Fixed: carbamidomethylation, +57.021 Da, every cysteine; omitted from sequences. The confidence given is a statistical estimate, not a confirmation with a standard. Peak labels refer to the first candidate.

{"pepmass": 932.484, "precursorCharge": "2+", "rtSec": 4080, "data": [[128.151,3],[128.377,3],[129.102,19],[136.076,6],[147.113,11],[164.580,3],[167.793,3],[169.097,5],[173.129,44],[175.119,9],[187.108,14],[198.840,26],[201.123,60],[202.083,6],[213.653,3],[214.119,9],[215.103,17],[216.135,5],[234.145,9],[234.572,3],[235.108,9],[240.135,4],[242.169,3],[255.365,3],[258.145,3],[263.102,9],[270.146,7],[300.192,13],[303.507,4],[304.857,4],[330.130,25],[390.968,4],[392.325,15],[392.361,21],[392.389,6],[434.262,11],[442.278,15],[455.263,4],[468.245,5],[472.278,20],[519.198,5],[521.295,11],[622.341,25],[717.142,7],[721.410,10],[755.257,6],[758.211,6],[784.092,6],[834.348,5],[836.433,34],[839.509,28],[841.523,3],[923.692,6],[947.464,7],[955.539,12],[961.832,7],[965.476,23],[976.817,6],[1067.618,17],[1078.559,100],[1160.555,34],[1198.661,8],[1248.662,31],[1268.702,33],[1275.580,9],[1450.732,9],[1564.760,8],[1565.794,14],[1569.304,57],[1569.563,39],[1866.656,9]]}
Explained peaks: y10 1078.559 | b2 201.123 | a2 173.129 | y8 836.433 | y12 1248.662 | y6 622.341 | y9 965.476 | y1-H2O 129.102 | b3 300.192 | y1 147.113 | y4 434.262 | y5 521.295 | y7 721.410 | internal VN 214.119 | y2 234.145 | y14 1450.732 | y15 1564.760 | y9-H2O 947.464 | internal NS 202.083 | y2-H2O 216.135
Candidate sequences:
#1 SLVNSDGILEDVTSSISK (99%)
Modified residues: none
Elemental formula: C78H134N20O32
Monoisotopic mass: 1862.9473 Da
Matched intensity: 44%
Cleavages seen: 13 of 17
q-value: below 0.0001
Protein match: Phosphatase 2a regulatory subunit-related (A0A3Q0KJ13)
Likely also present: DVDFLDPNDFNTPVEK (2+, m/z 932.93): b2 215.103 | b3 330.130 | y4 472.278 | y10 1160.555 | y11 1275.580

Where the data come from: Species of origin: Schistosoma mansoni. Sample details: material: esophageal fragment; time: adult, 45 days after mouse infection. Proteins were proteolysed with trypsin.